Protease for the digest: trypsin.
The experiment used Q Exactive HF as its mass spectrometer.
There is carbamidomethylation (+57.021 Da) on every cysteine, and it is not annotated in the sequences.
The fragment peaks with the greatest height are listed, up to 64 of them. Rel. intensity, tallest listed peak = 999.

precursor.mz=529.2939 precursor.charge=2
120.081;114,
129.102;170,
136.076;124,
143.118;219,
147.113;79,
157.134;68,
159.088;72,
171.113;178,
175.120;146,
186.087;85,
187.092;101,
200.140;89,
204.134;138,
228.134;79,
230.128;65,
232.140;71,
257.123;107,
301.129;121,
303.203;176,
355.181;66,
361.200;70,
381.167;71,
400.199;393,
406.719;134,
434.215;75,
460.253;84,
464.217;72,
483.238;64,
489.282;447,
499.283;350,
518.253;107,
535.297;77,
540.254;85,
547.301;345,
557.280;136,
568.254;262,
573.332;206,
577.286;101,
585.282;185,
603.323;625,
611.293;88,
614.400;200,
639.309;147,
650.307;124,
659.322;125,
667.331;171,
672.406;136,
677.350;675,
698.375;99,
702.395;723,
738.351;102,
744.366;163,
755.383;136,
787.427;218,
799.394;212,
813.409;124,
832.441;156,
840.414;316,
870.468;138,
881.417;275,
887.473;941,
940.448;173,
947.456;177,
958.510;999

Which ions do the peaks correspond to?
mz,ion
147.113,y1 +K
204.134,y2 +G
303.203,y3 +V
489.282,y4 +W
603.323,y5 +N
702.395,y6 +V
887.473,y8 +GQ
958.510,y9 +A
171.113,b2 +VA
228.134,b3 +G
755.383,b7
129.102,y1-H2O
738.351,b7-NH3
143.118,a2
200.140,a3
257.123,int AGQ
400.199,int VNW

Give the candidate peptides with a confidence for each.
VAGQVNWVGK, 99%

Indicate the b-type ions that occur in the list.
b2, b3 and b7.

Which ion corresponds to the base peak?
The peak at m/z 958.510 is y9: the last 9 residues (AGQVNWVGK), charge 1+.

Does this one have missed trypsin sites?
It has none.

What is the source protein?
HotDog ACOT-type domain-containing protein (PPAR00522_LOCUS14654, A0A7S0V8N1, Polytomella parva), residues 173 to 182.